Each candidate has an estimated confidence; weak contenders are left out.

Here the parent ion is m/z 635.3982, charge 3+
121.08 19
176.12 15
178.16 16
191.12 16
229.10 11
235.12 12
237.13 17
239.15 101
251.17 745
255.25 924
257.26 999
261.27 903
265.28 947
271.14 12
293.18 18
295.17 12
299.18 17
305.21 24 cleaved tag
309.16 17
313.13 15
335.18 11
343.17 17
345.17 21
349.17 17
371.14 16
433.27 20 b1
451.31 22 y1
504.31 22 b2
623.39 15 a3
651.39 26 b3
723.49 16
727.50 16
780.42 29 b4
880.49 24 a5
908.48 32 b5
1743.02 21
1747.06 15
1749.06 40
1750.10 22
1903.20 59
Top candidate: (+304.21)-QAFEQIK(+304.21)K(+304.21) (high)
Chemical formula: C69[13C]21H149N15[15N]6O22
Monoisotopic mass: 1903.1713 Da
Error: +0.8 ppm
Bond coverage: 6 of 7
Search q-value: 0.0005
Residues whose order the peaks leave open: I6-K7

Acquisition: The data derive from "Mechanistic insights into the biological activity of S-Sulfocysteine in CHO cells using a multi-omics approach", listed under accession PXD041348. The sample originates from Cricetulus griseus. Conditions of this sample: run type: fraction series; strain: CHO-K1 GS; material: cells; extract: tryptic peptides, high pH reversed-phase fraction; fraction: fraction 4. Protease for the digest: trypsin. Data were collected on timsTOF Pro.